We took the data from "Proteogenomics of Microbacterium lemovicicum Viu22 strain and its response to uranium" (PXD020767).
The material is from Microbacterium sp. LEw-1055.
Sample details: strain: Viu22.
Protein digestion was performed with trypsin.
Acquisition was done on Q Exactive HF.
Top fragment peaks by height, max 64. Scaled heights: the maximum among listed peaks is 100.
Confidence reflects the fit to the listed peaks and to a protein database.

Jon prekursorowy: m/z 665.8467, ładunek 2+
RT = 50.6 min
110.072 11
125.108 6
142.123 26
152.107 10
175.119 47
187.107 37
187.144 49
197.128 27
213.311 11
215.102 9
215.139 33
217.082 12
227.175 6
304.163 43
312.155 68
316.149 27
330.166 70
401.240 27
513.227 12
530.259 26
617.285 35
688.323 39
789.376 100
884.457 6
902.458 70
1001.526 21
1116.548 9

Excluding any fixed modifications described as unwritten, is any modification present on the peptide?
No, nothing to report.

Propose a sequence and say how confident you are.
LTDVLTASPEER
Confidence: almost certain

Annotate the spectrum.
y1 at 175.119 | int. DV-28 at 187.107 | a2 at 187.144 | b2-18 at 197.128 | int. DV at 215.102 | b2 at 215.139 | int. TD at 217.082 | y2 at 304.163 | b3-18 at 312.155 | int. TDV at 316.149 | b3 at 330.166 | y4-17 at 513.227 | y4 at 530.259 | y5 at 617.285 | y6 at 688.323 | y7 at 789.376 | y8-18 at 884.457 | y8 at 902.458 | y9 at 1001.526 | y10 at 1116.548

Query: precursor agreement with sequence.
Calculated m/z: 665.8461; error: +0.9 ppm.

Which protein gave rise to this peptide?
D-inositol 3-phosphate glycosyltransferase (MTE01_27500, A0A4Y3QNH2, Microbacterium testaceum), residues 373 to 384.

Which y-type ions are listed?
y1, y2, y4, y5, y6, y7, y8, y9 and y10.

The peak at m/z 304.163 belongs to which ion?
The peak at m/z 304.163 comes from y2, that is, the last 2 residues (ER), charge 1+.